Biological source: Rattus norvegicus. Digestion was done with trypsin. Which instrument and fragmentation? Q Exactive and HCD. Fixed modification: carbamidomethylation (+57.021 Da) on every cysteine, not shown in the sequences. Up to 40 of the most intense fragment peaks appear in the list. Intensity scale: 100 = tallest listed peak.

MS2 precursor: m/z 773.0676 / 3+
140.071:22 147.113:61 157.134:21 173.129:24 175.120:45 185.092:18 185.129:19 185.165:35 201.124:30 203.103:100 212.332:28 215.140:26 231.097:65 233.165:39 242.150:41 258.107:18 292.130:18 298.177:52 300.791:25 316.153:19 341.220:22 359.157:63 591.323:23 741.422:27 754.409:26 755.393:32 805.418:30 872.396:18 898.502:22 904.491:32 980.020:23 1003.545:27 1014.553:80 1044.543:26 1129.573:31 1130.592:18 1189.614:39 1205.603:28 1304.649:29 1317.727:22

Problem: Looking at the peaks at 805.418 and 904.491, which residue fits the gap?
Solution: Delta = 99.073; match: valine (V) (residue mass 99.068).

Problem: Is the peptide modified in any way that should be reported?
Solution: Yes, as follows: oxidation on M16.

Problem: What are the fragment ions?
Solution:
175.120 y1 +R
591.323 y5
805.418 y7 +DV
904.491 y8 +V
1003.545 y9 +V
1189.614 y11 +GE
1317.727 y12 +K
898.502 y16++
980.020 y17++ +Y
231.097 b2 +TE
359.157 b3 +Q
741.422 y7-CH4SO
203.103 a2

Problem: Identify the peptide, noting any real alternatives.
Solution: TEQYVELHKGEVVDVM(ox)VIGR
Certainty: 99%

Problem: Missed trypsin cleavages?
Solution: Uncut after K9; total 1.